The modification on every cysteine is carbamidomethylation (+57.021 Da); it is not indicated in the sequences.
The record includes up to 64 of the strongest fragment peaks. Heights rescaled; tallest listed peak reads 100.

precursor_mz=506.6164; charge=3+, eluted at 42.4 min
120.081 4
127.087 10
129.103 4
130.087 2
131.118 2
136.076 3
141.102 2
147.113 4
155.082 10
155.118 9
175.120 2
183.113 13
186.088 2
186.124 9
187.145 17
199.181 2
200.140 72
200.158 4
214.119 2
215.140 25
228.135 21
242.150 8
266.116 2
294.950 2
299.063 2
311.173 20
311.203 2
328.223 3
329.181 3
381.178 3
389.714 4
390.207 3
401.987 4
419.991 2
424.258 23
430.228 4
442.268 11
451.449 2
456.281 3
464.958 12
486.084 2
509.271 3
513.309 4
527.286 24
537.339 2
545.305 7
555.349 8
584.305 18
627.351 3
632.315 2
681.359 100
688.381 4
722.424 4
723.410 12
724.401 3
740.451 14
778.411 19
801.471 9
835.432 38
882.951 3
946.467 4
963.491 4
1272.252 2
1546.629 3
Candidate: NITLIQGPPGPPGEK
Certainty: near certain
Next best: nothing close
Share of listed intensity explained: 77%
Cleavages seen: 11 of 14
Protein's organism: Homo sapiens
Residues whose order the peaks leave open: N1-I2, P12-E14
Fragment matches:
120.081 4 none
127.087 10 int. GP-CO
129.103 4 y1-H2O+
130.087 2 y1-NH3+
131.118 2 none
136.076 3 none
141.102 2 none
147.113 4 y1+
155.082 10 int. GP
155.118 9 none
175.120 2 none
183.113 13 none
186.088 2 int. QG
186.124 9 none
187.145 17 int. IT-CO
199.181 2 none
200.140 72 a2+
200.158 4 none
214.119 2 none
215.140 25 int. IT
228.135 21 b2+
242.150 8 int. IQ
266.116 2 none
294.950 2 none
299.063 2 none
311.173 20 b3-H2O+
311.203 2 none
328.223 3 int. ITL
329.181 3 b3+
381.178 3 int. PPGE
389.714 4 y8++
390.207 3 none
401.987 4 none
419.991 2 none
424.258 23 b4-H2O+
430.228 4 y4+
442.268 11 b4+
451.449 2 none
456.281 3 int. TLIQ
464.958 12 none
486.084 2 none
509.271 3 y5-H2O+
513.309 4 none
527.286 24 y5+
537.339 2 b5-H2O+
545.305 7 none
555.349 8 b5+
584.305 18 y6+
627.351 3 none
632.315 2 none
681.359 100 y7+
688.381 4 none
722.424 4 b7-H2O+
723.410 12 b7-NH3+
724.401 3 none
740.451 14 none
778.411 19 y8+
801.471 9 none
835.432 38 y9+
882.951 3 none
946.467 4 y10-NH3+
963.491 4 y10+
1272.252 2 none
1546.629 3 none

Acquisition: Organism(s): Homo sapiens. Proteins were proteolysed with trypsin. Dissociation method: HCD.